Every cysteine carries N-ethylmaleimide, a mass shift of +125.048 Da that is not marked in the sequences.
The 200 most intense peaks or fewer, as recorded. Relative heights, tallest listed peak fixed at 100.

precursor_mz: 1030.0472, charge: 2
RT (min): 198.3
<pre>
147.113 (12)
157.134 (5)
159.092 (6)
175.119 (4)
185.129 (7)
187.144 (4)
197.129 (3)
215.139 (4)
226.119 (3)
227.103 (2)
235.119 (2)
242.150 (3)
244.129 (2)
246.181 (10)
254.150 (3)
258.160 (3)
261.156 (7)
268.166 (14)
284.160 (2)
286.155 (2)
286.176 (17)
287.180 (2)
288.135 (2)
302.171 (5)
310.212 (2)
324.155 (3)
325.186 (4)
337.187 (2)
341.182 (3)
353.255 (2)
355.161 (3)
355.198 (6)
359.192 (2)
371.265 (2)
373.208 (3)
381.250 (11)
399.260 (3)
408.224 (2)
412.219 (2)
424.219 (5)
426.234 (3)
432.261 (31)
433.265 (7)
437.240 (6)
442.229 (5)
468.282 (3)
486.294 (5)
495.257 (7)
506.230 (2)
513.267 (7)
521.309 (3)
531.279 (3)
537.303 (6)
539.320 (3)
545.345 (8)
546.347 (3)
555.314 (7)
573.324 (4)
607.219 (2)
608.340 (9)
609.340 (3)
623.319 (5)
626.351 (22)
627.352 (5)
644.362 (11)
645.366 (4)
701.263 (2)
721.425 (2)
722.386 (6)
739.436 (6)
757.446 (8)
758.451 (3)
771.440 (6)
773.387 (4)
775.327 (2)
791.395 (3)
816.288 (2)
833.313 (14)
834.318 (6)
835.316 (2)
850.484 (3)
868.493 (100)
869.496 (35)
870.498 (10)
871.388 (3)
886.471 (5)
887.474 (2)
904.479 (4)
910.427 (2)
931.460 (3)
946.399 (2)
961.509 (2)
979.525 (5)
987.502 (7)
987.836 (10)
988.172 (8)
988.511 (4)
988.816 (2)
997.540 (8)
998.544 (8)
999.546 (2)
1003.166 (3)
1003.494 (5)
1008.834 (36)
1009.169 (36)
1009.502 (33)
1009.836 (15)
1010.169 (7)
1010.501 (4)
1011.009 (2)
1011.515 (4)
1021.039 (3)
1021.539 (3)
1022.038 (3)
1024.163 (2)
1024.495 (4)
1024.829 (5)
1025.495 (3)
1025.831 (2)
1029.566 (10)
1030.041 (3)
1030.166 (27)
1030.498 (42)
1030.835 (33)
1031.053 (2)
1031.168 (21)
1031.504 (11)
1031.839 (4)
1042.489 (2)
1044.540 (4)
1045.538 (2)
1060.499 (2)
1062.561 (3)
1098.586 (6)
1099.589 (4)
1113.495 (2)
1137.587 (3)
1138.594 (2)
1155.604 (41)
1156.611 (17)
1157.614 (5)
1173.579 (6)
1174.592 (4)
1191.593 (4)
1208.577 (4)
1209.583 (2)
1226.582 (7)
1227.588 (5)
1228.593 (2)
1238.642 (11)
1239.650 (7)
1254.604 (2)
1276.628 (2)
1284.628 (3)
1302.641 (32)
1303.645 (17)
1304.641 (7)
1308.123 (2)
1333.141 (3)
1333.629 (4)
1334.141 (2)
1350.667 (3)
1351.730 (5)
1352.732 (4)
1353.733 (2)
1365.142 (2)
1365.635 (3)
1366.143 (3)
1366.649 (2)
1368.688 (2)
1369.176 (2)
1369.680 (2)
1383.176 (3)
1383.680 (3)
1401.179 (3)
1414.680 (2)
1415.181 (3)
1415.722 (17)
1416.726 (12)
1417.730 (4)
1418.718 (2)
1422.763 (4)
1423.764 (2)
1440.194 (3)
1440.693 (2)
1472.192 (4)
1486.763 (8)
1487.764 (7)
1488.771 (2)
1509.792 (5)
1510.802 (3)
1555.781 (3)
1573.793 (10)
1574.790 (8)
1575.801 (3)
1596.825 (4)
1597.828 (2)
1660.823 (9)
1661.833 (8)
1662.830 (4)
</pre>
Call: AITLSSAIM(ox)GTEPPEIWVK 99%
Calculated mass: 2058.0707 Da
Bond coverage: 16 of 18
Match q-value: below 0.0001
Taxon: Drosophila melanogaster
Neutral mass: 2058.080 Da
Identified fragments:
  147.113 y1 +K
  246.181 y2 +V
  432.261 y3 +W
  545.345 y4 +I
  771.440 y6 +PE
  868.493 y7 +P
  997.540 y8 +E
  1098.586 y9 +T
  1155.604 y10 +G
  1302.641 y11 +M(ox)
  1415.722 y12 +I
  1486.763 y13 +A
  1573.793 y14 +S
  1660.823 y15 +S
  185.129 b2 +AI
  286.176 b3 +T
  399.260 b4 +L
  486.294 b5 +S
  573.324 b6 +S
  644.362 b7 +A
  757.446 b8 +I
  904.479 b9 +M(ox)
  961.509 b10 +G
  1191.593 b12 +TE
  850.484 y7-H2O
  979.525 y8-H2O
  1137.587 y10-H2O
  1238.642 y11-CH4SO
  1284.628 y11-H2O
  1351.730 y12-CH4SO
  1422.763 y13-CH4SO
  1509.792 y14-CH4SO
  1555.781 y14-H2O
  1596.825 y15-CH4SO
  268.166 b3-H2O
  381.250 b4-H2O
  468.282 b5-H2O
  555.314 b6-H2O
  626.351 b7-H2O
  739.436 b8-H2O
  886.471 b9-H2O
  1044.540 b11-H2O
  1173.579 b12-H2O
  157.134 a2
  371.265 a4
  1021.039 parent-H2O++
  1030.041 parent++
  187.144 internal-IT-CO
  197.129 internal-IT-H2O
  215.139 internal-IT
  227.103 internal-EP
  258.160 internal-WV-CO
  284.160 internal-TLS-H2O
  286.155 internal-WV
  302.171 internal-TLS
  324.155 internal-EPP
  359.192 internal-LSSA
  437.240 internal-PPEI
  623.319 internal-PPEIW
  722.386 internal-PPEIWV
  159.092 immonium W
  287.180 b3 isotope
  433.265 y3 isotope
  546.347 y4 isotope
  627.352 b7-H2O isotope
  645.366 b7 isotope
  758.451 b8 isotope
  869.496 y7 isotope
  870.498 y7 2nd isotope
  887.474 b9-H2O isotope
  998.544 y8 isotope
  999.546 y8 2nd isotope
  1021.539 parent-H2O++ isotope
  1022.038 parent-H2O++ 2nd isotope
  1045.538 b11-H2O isotope
  1099.589 y9 isotope
  1138.594 y10-H2O isotope
  1156.611 y10 isotope
  1157.614 y10 2nd isotope
  1174.592 b12-H2O isotope
  1239.650 y11-CH4SO isotope
  1303.645 y11 isotope
  1304.641 y11 2nd isotope
  1352.732 y12-CH4SO isotope
  1353.733 y12-CH4SO 2nd isotope
  1416.726 y12 isotope
  1417.730 y12 2nd isotope
  1423.764 y13-CH4SO isotope
  1487.764 y13 isotope
  1488.771 y13 2nd isotope
  1510.802 y14-CH4SO isotope
  1574.790 y14 isotope
  1575.801 y14 2nd isotope
  1597.828 y15-CH4SO isotope
  1661.833 y15 isotope
  1662.830 y15 2nd isotope

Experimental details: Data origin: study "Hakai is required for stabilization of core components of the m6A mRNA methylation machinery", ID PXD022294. This sample is of Drosophila melanogaster origin. Sample details: strain: S2R+; material: cells; genotype: control knockdown (lacZ dsRNA). Proteins were proteolysed with trypsin. Measured on Q Exactive Plus (HCD).